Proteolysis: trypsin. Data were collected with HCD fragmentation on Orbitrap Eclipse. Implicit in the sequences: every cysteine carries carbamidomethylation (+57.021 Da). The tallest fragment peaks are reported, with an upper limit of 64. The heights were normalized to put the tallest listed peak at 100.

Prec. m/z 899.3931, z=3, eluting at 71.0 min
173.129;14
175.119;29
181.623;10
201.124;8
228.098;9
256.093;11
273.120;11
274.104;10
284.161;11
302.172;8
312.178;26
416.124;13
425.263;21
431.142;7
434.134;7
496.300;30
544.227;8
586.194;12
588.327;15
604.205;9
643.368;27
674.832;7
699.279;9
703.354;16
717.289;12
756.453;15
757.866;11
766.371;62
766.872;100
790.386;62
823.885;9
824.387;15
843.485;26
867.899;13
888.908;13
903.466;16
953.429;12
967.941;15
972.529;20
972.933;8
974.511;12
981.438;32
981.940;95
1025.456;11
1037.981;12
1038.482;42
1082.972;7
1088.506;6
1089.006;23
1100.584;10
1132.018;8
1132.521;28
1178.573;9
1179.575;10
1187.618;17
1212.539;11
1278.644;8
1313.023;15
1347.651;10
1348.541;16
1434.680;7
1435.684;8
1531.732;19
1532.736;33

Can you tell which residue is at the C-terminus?
It is arginine (R).

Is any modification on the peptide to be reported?
No, none to report.

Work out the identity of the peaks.
y1 +R = 175.119, y2 +H = 312.178, y3 +L = 425.263, y4 +A = 496.300, y5 +F = 643.368, y6 +L = 756.453, y7 +S = 843.485, y8 +E = 972.529, y9 +Q = 1100.584, y10 +S = 1187.618, y11 +C = 1347.651, y12 +S = 1434.680, y13 +P = 1531.732, y13++ = 766.371, y14++ +D = 823.885, y17++ +GEE = 981.438, y18++ +L = 1037.981, y19++ +T = 1088.506, y20++ +S = 1132.018, b3 +DGT = 274.104, b4 +C = 434.134, y17-NH3++ = 972.933, b3-H2O = 256.093, b4-H2O = 416.124, b6-H2O = 604.205, b7-H2O = 717.289, int STL-H2O = 284.161, int STL = 302.172, int GEED = 431.142, y13++ isotope = 766.872, y14++ isotope = 824.387, y12 isotope = 1435.684, y13 isotope = 1532.736

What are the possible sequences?
DGTCSTLGEEDPSCSQESLFALHR (very strong, 99%)

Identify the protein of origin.
Thioredoxin domain-containing protein 15 isoform X2 (Txndc15, A0A9J7FSC5), residues 99 to 122; the same sequence is also encoded elsewhere (other genes: 2).